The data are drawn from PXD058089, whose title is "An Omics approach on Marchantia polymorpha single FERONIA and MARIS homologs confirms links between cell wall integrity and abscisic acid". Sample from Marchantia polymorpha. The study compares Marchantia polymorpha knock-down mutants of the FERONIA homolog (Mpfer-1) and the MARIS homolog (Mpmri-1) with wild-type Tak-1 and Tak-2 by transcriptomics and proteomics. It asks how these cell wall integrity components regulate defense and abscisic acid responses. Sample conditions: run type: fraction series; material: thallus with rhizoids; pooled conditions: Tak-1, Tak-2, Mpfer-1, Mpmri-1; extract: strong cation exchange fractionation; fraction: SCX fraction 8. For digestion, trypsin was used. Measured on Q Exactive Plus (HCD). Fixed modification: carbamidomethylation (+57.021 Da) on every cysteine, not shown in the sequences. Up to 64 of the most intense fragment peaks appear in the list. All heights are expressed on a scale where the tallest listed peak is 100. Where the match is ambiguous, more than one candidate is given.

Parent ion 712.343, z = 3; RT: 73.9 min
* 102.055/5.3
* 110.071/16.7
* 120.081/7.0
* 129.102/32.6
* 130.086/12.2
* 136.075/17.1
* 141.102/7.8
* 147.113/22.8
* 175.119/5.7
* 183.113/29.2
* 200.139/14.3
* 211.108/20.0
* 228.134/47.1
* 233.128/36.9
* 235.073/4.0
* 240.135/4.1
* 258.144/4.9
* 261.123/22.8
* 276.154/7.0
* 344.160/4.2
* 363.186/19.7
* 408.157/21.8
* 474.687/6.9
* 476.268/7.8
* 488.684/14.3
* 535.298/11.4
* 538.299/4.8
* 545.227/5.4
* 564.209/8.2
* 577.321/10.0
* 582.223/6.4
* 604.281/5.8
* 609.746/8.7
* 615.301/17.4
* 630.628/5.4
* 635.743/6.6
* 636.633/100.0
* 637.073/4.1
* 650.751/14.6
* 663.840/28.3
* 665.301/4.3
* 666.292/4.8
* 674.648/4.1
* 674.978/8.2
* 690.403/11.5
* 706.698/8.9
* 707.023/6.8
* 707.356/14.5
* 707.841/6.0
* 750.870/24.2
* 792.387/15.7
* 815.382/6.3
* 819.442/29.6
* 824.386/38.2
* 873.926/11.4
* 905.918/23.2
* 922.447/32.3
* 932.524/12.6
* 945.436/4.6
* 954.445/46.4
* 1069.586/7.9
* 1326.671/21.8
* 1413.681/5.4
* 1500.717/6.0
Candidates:
  INPYM[+15.9949]SSPCHIELTLSEK (99%)
Molecular formula: C92H147N23O31S2; Calculated mass: 2134.0075 Da; Intensity explained: 79%; Backbone bonds with an ion: 16 of 17; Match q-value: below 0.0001; Source protein: Uncharacterized protein (AXG93_2018s1220, A0A176WFA4); Position in protein: 137-154; Organism: Marchantia polymorpha; Precursor neutral mass: 2134.007 Da; Residues the ladder does not order: P8-C9
Fragment ions:
* 102.055/5.3 (immonium E)
* 110.071/16.7 (immonium H)
* 120.081/7.0 (none)
* 129.102/32.6 (y1-H2O)
* 130.086/12.2 (y1-NH3)
* 136.075/17.1 (immonium Y)
* 141.102/7.8 (none)
* 147.113/22.8 (y1)
* 175.119/5.7 (none)
* 183.113/29.2 (none)
* 200.139/14.3 (a2)
* 211.108/20.0 (b2-NH3)
* 228.134/47.1 (b2)
* 233.128/36.9 (internal PY-CO)
* 235.073/4.0 (internal M[+15.9949]S)
* 240.135/4.1 (none)
* 258.144/4.9 (y2-H2O)
* 261.123/22.8 (internal PY)
* 276.154/7.0 (y2)
* 344.160/4.2 (none)
* 363.186/19.7 (y3)
* 408.157/21.8 (internal PYM[+15.9949])
* 474.687/6.9 (none)
* 476.268/7.8 (y4)
* 488.684/14.3 (none)
* 535.298/11.4 (y9++)
* 538.299/4.8 (none)
* 545.227/5.4 (none)
* 564.209/8.2 (none)
* 577.321/10.0 (y5)
* 582.223/6.4 (internal PYM[+15.9949]SS)
* 604.281/5.8 (y15+++)
* 609.746/8.7 (none)
* 615.301/17.4 (none)
* 630.628/5.4 (none)
* 635.743/6.6 (none)
* 636.633/100.0 (y16+++)
* 637.073/4.1 (none)
* 650.751/14.6 (none)
* 663.840/28.3 (y11++)
* 665.301/4.3 (none)
* 666.292/4.8 (none)
* 674.648/4.1 (y17+++)
* 674.978/8.2 (y17+++ isotope)
* 690.403/11.5 (y6)
* 706.698/8.9 (none)
* 707.023/6.8 (none)
* 707.356/14.5 (y12++)
* 707.841/6.0 (none)
* 750.870/24.2 (y13++)
* 792.387/15.7 (y14-CH4SO++)
* 815.382/6.3 (y14-H2O++)
* 819.442/29.6 (y7)
* 824.386/38.2 (y14++)
* 873.926/11.4 (none)
* 905.918/23.2 (y15++)
* 922.447/32.3 (y16-CH4SO++)
* 932.524/12.6 (y8)
* 945.436/4.6 (y16-H2O++)
* 954.445/46.4 (y16++)
* 1069.586/7.9 (y9)
* 1326.671/21.8 (y11)
* 1413.681/5.4 (none)
* 1500.717/6.0 (y13)